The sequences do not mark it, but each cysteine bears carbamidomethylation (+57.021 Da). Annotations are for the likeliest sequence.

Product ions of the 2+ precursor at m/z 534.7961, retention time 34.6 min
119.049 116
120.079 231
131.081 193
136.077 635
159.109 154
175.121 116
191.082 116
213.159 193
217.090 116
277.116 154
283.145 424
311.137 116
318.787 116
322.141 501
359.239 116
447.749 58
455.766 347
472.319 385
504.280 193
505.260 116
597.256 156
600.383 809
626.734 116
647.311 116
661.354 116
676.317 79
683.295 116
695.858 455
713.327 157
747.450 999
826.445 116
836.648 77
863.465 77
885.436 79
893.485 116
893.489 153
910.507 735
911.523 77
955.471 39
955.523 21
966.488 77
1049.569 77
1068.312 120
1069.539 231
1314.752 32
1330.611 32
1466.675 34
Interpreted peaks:
175.121  y1
359.239  y3
472.319  y4
600.383  y5
747.450  y6
910.507  y7
455.766  y7(2+)
322.141  b3
597.256  b5
893.489  y7-NH3
131.081  a2
283.145  internal YF-CO
311.137  internal YF
120.079  Imm-F
136.077  Imm-Y
Matches:
1. SAYFQLALR | almost certain
Error: +1.2 ppm
Cleavages seen: 6 of 8
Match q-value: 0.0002
From protein: Cation-chloride cotransporter like (CEY00_Acc21031, A0A2R6Q5U6)
Protein's organism: Actinidia chinensis
Order not shown by the fragments: S1-A2, A7-L8

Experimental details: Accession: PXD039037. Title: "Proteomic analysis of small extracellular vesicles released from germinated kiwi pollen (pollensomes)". This one is from Actinidia chinensis. Sample conditions: material: extracellular vesicles from pollen; treatment: germinated pollen; medium: germination medium (10% sucrose, boric acid, calcium nitrate). Digestion enzyme: trypsin. Instrument used: TripleTOF 6600.